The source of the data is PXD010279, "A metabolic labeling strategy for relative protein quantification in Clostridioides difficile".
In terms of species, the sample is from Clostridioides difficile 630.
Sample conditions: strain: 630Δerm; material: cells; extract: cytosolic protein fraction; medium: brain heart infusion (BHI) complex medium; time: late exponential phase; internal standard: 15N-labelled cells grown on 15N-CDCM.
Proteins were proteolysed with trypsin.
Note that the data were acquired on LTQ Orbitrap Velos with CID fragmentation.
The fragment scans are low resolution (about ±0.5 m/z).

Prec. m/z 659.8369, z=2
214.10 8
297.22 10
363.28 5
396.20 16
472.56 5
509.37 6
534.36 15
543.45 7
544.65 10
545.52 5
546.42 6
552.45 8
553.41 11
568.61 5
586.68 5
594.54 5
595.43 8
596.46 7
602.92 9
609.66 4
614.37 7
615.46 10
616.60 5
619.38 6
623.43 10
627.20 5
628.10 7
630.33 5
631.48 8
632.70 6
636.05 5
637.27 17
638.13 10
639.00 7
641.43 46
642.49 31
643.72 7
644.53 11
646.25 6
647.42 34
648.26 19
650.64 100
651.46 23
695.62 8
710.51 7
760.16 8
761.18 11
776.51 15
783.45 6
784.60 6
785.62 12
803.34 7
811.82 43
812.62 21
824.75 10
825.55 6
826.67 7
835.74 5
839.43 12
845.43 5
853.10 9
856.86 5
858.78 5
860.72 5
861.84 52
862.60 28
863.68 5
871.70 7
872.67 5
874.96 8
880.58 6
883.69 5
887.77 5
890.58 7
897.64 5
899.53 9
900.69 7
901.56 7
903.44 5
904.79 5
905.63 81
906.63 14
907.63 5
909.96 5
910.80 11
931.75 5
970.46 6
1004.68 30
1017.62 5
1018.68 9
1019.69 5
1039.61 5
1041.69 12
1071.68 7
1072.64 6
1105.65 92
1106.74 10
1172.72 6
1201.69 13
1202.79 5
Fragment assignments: y5 (534.36) | y6 (647.42) | y7 (776.51) | y8 (905.63) | y9 (1004.68) | y10 (1105.65) | y10²⁺ (553.41) | y11²⁺ (602.92) | b2 (214.10) | b5 (543.45) | b7 (785.62) | b8 (899.53) | b10 (1041.69) | b11 (1172.72) | b3-H2O (297.22) | b4-H2O (396.20) | precursor-H2O²⁺ (650.64) | y6+i (648.26) | y8+i (906.63) | y10+i (1106.74)
Candidates, best first:
* NVTVEEINAAMK (confidence 0.99)
Formula: C55H95N15O20S
Theoretical neutral mass: 1317.6599 Da
Precursor mass error: -0.5 ppm
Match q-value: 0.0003
Source protein: Glyceraldehyde-3-phosphate dehydrogenase (gapA, Q181T9)
Order not fixed by the main ion series: none